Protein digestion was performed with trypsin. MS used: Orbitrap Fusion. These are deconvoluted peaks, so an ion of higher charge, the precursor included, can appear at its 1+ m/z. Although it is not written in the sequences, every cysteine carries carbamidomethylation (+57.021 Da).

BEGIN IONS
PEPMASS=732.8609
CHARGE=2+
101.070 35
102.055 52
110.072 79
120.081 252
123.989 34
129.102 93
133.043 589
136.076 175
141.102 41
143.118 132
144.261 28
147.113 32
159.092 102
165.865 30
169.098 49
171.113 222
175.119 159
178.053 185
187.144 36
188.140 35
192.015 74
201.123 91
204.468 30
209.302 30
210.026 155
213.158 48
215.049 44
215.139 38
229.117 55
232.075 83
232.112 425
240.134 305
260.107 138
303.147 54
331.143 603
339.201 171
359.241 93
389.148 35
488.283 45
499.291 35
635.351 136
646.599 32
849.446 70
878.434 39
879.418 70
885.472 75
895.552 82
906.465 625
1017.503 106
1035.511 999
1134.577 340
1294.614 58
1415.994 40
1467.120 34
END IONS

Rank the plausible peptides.
1) VACVEGDVFEALR [0.99]

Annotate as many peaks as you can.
{"1035.51": "y9", "906.47": "y8", "331.14": "b3", "133.04": "C(cam) immonium", "232.11": "internal CV-CO", "1134.58": "y10", "120.08": "F immonium", "171.11": "b2", "175.12": "y1", "260.11": "internal CV", "635.35": "y5", "143.12": "a2", "1017.50": "y9-H2O", "359.24": "y3", "201.12": "internal VE-CO", "232.08": "internal AC", "849.45": "y7", "1294.61": "y11", "229.12": "internal VE", "303.15": "a3", "102.06": "E immonium", "488.28": "y4", "389.15": "internal CVE"}

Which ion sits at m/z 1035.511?
Ion: y9. m/z: 1035.511. Corresponds to the last 9 residues (EGDVFEALR), charge 1+.

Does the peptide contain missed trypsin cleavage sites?
It has none.

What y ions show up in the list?
y1, y3, y4, y5, y7, y8, y9, y10 and y11.

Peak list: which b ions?
b2 and b3.